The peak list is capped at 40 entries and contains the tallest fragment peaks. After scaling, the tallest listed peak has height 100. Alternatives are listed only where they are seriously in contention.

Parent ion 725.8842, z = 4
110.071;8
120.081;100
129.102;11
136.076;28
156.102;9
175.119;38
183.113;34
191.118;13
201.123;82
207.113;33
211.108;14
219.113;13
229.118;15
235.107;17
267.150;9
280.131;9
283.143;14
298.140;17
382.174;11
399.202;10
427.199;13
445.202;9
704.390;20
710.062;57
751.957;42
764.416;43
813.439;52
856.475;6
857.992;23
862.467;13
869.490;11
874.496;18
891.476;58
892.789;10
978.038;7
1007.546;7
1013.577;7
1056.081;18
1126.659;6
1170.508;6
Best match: EVSFFYPC(cam)RPDVFILRGLSLSIER - 90%
Precursor error: +0.8 ppm | Explained intensity: 80% | Bonds covered: 10 of 23
Annotated peaks:
ion	m/z
immonium F	120.081
immonium Y	136.076
y1	175.119
a2	201.123
internal-SF-CO	207.113
b2-H2O	211.108
b2	229.118
internal-SF	235.107
b3-H2O	298.140
internal-SFF	382.174
b4-H2O	445.202
y6	704.390
y18^3	710.062
y13^2	751.957
y19^3	764.416
y20^3	813.439
y15^2	857.992
y21^3	862.467
y8	874.496
y22^3	891.476
y17-NH3^2	1007.546
y9-NH3	1013.577
y18-NH3^2	1056.081
y10-NH3	1126.659

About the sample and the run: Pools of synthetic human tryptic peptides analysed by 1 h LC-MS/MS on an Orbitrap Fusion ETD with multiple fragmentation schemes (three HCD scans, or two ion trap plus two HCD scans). Sample details: run type: standard. Fragmented by HCD. Origin: chemical peptide synthesis.